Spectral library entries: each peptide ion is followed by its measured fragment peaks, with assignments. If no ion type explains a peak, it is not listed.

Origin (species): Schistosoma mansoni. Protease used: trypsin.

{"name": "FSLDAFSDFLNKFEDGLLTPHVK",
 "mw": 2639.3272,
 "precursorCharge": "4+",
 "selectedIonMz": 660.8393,
 "ms2": {"183.112": [0.05, "internal SL-H2O"], "187.072": [0.08, "internal DA"], "187.144": [0.05, "internal LT-CO"], "191.118": [0.08, "internal AF-CO"], "201.123": [0.14, "internal SL"], "207.113": [0.43, "a2"], "207.124": [0.06, "internal PH-CO"], "209.140": [0.08, "internal HV-CO"], "215.139": [0.03, "internal LT"], "217.097": [0.09, "b2-H2O"], "219.113": [0.04, "internal AF"], "229.118": [0.19, "internal LD"], "235.107": [0.28, "b2"], "235.119": [0.40, "internal PH"], "237.134": [0.20, "internal HV"], "243.146": [0.09, "internal NK"], "246.181": [0.10, "y2"], "300.155": [0.10, "internal LDA"], "306.144": [0.03, "internal AFS"], "316.150": [0.18, "internal SLD"], "318.158": [0.03, "internal TPH-H2O"], "330.181": [0.07, "b3-H2O"], "334.140": [0.07, "internal DAF"], "334.187": [0.11, "internal PHV"], "336.166": [0.04, "internal TPH"], "350.134": [0.11, "internal FSD"], "383.240": [0.30, "y3"], "387.188": [0.06, "internal SLDA"], "421.171": [0.04, "internal DAFS"], "435.234": [0.02, "internal TPHV"], "449.251": [0.03, "internal LTPH"], "463.218": [0.12, "b4"], "480.292": [1.00, "y4"], "516.246": [0.08, "b5-H2O"], "519.256": [0.03, "internal NKFE"], "534.254": [0.06, "b5"], "563.330": [0.09, "y5-H2O"], "581.341": [0.39, "y5"], "676.413": [0.09, "y6-H2O"], "681.325": [0.03, "b6"], "694.424": [0.46, "y6"], "864.530": [0.19, "y8"], "883.383": [0.04, "b8"], "979.558": [0.12, "y9"], "1108.597": [0.20, "y10"], "1237.656": [0.02, "y11-H2O"], "1238.647": [0.03, "y11-NH3"], "1255.667": [0.33, "y11"]}}
Confidence: 0.99

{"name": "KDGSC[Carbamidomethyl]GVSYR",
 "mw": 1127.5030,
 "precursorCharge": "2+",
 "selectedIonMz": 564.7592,
 "ms2": {"84.081": [1.00, "K-NH3 immonium"], "101.108": [0.05, "a1"], "136.076": [0.02, "Y immonium"], "175.119": [0.11, "y1"], "226.119": [0.05, "b2-H2O"], "227.103": [0.02, "b2-NH3"], "244.129": [0.02, "b2"], "408.187": [0.02, "y3-NH3"], "425.214": [0.06, "y3"], "581.304": [0.12, "y5"], "741.340": [0.13, "y6"], "828.360": [0.07, "y7"], "885.387": [0.63, "y8"], "982.400": [0.03, "y9-H2O"], "1000.415": [0.69, "y9"]}}
Confidence: 0.99

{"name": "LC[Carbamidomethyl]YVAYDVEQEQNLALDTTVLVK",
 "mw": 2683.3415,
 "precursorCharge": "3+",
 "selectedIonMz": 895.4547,
 "ms2": {"240.098": [0.07, "internal EQ-H2O"], "258.108": [0.11, "internal EQ"], "274.122": [0.39, "b2"], "324.100": [0.06, "internal C[Carbamidomethyl]Y"], "350.135": [0.08, "internal AYD"], "359.266": [0.12, "y3"], "423.168": [0.10, "internal C[Carbamidomethyl]YV"], "437.186": [0.30, "b3"], "458.330": [0.06, "y4"], "660.429": [0.14, "y6"], "770.354": [0.09, "b6"], "775.456": [0.25, "y7"], "885.382": [0.27, "b7"], "888.533": [0.35, "y8"], "959.577": [0.59, "y9"], "1072.652": [0.17, "y10"], "1186.698": [0.10, "y11"], "1571.865": [1.00, "y14"]}}
Confidence: 0.99

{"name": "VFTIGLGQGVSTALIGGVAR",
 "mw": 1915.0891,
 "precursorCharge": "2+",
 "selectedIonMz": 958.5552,
 "ms2": {"171.113": [0.04, "internal IG"], "175.119": [0.05, "y1"], "219.149": [0.07, "a2"], "247.144": [0.11, "b2"], "272.161": [0.05, "internal TIG"], "330.181": [0.17, "b3-H2O"], "348.191": [0.14, "b3"], "419.229": [0.02, "internal FTIG"], "459.267": [0.19, "y5"], "500.285": [0.07, "b5-H2O"], "572.352": [0.10, "y6"], "613.372": [0.04, "b6-H2O"], "685.437": [0.08, "y7"], "756.472": [0.06, "y8"], "857.520": [0.11, "y9"], "944.552": [0.52, "y10"], "1043.624": [0.18, "y11"], "1100.638": [0.67, "y12"], "1211.672": [0.04, "y13-NH3"], "1228.701": [0.26, "y13"], "1268.696": [0.07, "y14-NH3"], "1285.720": [1.00, "y14"], "1398.806": [0.20, "y15"], "1455.829": [0.75, "y16"], "1568.901": [0.04, "y17"], "1669.968": [0.03, "y18"]}}
Confidence: 0.99